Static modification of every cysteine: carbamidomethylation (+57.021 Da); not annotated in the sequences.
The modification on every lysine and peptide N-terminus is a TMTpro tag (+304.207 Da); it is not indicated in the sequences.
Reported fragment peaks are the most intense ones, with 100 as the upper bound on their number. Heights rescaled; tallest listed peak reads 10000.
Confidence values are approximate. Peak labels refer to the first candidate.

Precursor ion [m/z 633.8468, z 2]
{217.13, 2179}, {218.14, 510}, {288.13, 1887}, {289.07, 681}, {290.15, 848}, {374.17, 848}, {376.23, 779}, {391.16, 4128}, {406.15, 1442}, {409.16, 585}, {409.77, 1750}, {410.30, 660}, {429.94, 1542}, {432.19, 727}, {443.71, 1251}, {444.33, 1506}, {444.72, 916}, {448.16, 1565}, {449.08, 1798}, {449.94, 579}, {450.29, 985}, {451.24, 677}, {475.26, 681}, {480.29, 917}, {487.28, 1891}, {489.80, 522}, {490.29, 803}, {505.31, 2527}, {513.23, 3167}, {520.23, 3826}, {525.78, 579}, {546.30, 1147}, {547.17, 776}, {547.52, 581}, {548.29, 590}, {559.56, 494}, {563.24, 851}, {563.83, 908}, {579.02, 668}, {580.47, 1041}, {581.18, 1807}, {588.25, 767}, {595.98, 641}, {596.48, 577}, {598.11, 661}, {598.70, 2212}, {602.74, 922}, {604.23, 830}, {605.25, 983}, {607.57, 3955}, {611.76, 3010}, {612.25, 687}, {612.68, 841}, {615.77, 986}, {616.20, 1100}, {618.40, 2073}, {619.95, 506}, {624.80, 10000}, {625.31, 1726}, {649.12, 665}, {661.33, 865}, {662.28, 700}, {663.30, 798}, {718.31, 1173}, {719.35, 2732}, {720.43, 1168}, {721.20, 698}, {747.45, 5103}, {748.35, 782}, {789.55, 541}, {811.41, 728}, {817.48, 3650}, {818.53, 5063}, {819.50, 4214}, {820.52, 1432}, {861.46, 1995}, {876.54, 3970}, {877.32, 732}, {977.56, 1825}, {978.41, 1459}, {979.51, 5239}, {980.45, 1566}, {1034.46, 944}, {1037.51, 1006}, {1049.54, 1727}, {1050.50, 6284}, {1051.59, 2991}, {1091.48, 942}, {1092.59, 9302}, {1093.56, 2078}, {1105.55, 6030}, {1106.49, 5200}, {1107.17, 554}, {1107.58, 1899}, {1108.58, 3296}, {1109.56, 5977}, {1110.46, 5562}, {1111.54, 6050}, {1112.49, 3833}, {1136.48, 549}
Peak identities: y2 at 290.15 | y3-NH3 at 374.17 | y3 at 391.16 | b1 at 406.15 | b2-H2O at 487.28 | b2 at 505.31 | y4 at 520.23 | b3 at 618.40 | parent-H2O++ at 624.80 | b4 at 747.45 | b4 M+1 at 748.35 | y7 at 861.46 | b5 at 876.54 | b6 at 977.56 | b7 at 1092.59 | b7 M+1 at 1093.56
Proposed sequence: TVLEETDR
Confidence in the match: 0.99
Theoretical neutral mass: 1265.6788 Da
Explained intensity: 27%
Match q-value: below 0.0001
Protein's organism: Streptomyces formicae
Precursor neutral mass: 1265.679 Da
Residues the ladder does not order: none

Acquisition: The sample derives from Streptomyces formicae. Recorded for this sample: material: whole-cell biomass; medium: SFM agar; time: 5 days growth. Protein cleavage by trypsin. Instrument: Orbitrap Eclipse (fragmentation by CID). Low-resolution MS/MS; allow 0.5 m/z on fragment masses.